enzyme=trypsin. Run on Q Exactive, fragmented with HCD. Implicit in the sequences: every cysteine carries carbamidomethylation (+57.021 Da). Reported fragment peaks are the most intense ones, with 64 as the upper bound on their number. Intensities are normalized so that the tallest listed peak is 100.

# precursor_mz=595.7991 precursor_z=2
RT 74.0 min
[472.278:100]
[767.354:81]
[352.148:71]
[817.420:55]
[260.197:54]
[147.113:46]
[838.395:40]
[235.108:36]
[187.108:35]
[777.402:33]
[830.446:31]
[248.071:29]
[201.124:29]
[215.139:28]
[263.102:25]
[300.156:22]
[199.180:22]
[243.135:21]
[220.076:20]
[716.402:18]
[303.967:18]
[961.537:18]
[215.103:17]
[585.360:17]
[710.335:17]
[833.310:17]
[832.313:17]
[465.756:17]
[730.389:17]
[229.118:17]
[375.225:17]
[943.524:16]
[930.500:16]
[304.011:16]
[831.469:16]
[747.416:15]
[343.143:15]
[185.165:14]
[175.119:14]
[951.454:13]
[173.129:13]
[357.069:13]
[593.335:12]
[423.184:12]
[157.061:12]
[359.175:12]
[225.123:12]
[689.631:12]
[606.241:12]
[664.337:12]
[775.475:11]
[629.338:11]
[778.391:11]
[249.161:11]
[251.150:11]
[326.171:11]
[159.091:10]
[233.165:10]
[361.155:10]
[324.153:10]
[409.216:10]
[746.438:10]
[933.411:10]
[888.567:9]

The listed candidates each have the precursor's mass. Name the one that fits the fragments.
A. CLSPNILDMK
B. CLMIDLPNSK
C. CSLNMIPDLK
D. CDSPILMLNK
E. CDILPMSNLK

Answer: C
For the b and y ions, the match counts are 3 for A, 1 for B, 11 for C, 1 for D and 2 for E.

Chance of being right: 99%
Peak assignments: 147.113 = y_1 | 220.076 = a_2 | 248.071 = b_2 | 260.197 = y_2 | 326.171 = int. IPD | 343.143 = b_3-H2O | 359.175 = int. LNM | 361.155 = b_3 | 375.225 = y_3 | 472.278 = y_4 | 585.360 = y_5 | 606.241 = b_5 | 716.402 = y_6 | 830.446 = y_7 | 943.524 = y_8